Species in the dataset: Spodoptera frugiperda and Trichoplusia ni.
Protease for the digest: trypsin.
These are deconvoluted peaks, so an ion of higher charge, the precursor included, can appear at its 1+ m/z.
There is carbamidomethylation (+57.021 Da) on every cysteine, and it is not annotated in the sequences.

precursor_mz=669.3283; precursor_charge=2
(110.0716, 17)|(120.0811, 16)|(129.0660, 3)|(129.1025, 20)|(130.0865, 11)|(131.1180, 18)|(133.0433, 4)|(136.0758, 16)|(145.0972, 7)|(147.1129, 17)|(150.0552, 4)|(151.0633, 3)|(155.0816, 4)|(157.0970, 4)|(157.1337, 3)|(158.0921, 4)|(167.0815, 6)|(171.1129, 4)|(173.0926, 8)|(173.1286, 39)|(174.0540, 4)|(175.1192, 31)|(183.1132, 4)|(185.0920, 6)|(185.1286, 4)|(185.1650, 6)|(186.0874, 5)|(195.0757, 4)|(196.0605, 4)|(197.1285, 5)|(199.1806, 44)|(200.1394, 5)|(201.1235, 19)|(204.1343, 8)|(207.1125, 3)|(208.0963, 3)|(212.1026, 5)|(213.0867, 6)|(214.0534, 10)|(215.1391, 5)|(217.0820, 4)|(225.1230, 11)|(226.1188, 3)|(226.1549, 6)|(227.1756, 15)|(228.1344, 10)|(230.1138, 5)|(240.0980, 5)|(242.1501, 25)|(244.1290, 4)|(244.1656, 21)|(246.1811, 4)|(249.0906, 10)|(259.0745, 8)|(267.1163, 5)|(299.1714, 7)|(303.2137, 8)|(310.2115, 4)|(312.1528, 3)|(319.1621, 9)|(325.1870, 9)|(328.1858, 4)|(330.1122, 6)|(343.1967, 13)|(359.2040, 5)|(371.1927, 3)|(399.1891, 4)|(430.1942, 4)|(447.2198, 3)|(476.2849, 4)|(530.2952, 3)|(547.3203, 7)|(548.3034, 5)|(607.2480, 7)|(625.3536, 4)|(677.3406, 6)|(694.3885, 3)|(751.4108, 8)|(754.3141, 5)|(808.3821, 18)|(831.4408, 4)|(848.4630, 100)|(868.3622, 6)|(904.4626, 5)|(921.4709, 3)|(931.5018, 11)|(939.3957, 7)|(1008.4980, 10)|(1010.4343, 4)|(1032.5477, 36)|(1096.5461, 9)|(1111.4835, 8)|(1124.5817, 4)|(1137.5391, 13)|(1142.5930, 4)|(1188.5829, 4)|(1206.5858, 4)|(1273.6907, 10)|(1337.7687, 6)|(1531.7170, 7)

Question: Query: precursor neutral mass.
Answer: With 1.00728 as the proton mass, (m/z − 1.00728) × 2 = 1336.642 Da.

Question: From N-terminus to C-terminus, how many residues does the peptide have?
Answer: Its length is 11 residues.

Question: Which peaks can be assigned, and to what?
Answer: 175.12: y1 +R; 303.21: y2 +K; 548.30: y4 +MN; 677.34: y5 +E; 808.38: y6 +M; 921.47: y7 +I; 1008.50: y8 +S; 1137.54: y9 +E; 201.12: b2 +SI; 158.09: y1-17; 183.11: b2-18; 312.15: b3-18; 399.19: b4-18; 173.13: a2

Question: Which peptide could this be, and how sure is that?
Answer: SIESIMEMNKR
Chance of being right: 99%

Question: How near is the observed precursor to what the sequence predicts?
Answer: Since the calculated m/z is 669.3312, the error works out to -4.4 ppm.